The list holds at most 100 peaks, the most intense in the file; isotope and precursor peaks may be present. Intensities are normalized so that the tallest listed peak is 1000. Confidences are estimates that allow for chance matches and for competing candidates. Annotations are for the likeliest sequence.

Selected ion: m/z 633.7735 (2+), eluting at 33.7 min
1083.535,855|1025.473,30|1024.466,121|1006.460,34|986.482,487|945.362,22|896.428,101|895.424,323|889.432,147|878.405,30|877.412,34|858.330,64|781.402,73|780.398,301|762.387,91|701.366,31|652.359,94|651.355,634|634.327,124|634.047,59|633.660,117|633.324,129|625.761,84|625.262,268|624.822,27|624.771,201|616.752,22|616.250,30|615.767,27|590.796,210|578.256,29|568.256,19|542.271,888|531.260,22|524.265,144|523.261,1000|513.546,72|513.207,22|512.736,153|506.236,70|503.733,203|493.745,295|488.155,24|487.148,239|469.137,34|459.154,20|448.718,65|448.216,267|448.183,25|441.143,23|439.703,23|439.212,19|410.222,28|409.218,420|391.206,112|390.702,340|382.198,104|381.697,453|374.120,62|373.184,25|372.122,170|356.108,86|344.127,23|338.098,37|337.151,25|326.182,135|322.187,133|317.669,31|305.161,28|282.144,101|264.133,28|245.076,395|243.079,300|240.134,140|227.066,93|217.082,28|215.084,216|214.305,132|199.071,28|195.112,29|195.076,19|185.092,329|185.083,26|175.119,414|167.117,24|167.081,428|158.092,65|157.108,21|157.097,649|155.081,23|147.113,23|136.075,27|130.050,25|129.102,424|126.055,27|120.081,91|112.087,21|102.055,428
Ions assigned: 175.119 y1 +R, 322.187 y2 +F, 409.218 y3 +S, 523.261 y4 +N, 651.355 y5 +K, 326.182 y5 2+, 780.398 y6 +E, 390.702 y6 2+, 895.424 y7 +D, 448.216 y7 2+, 1024.466 y8 +E, 512.736 y8 2+, 578.256 y9 2+ +M, 243.079 b2 +(-17.03)-QM, 372.122 b3 +E, 487.148 b4 +D, 858.330 b7 +EKN, 945.362 b8 +S, 157.108 y1-H2O, 158.092 y1-NH3, 305.161 y2-NH3, 391.206 y3-H2O, 506.236 y4-NH3, 317.669 y5-NH3 2+, 762.387 y6-H2O, 381.697 y6-H2O 2+, 877.412 y7-H2O, 439.212 y7-H2O 2+, 439.703 y7-NH3 2+, 1006.460 y8-H2O, 503.733 y8-H2O 2+, 469.137 b4-H2O, 215.084 a2, 344.127 a3, 459.154 a4, 624.771 p-H2O 2+, 625.262 p-NH3 2+, 217.082 int(ED-CO), 227.066 int(ED-H2O), 245.076 int(ED), 356.108 int(EDE-H2O), 374.120 int(EDE), 102.055 immonium E, 112.087 immonium R-NH3, 120.081 immonium F, 382.198 y6-H2O 2+ isotope, 410.222 y3 isotope, 448.718 y7 2+ isotope, 488.155 b4 isotope, 524.265 y4 isotope, 625.761 p-NH3 2+ isotope, 652.359 y5 isotope, 781.402 y6 isotope, 896.428 y7 isotope, 1025.473 y8 isotope
ID: (-17.03)-QMEDEKNSFR (99%)
Molecular formula: C52H79N15O20S | Precursor error: -1.7 ppm | Bonds covered: 9 of 9 | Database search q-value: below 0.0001 | Protein: Myosin-9 (Myh9, Q8VDD5)
Likely also present: SPPPGMGLNQNR (2+, m/z 634.31): 185.092 b2, 282.144 b3, 531.260 y4, 701.366 y6, 889.432 y8, 986.482 y9, 1083.535 y10

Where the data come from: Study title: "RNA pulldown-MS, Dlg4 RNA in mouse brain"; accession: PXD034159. In terms of species, the sample is from Mus musculus. Conditions of this sample: material: brain lysate; extract: RNA pulldown eluate (biotin elution). Digested with trypsin. MS instrument: Q Exactive HF.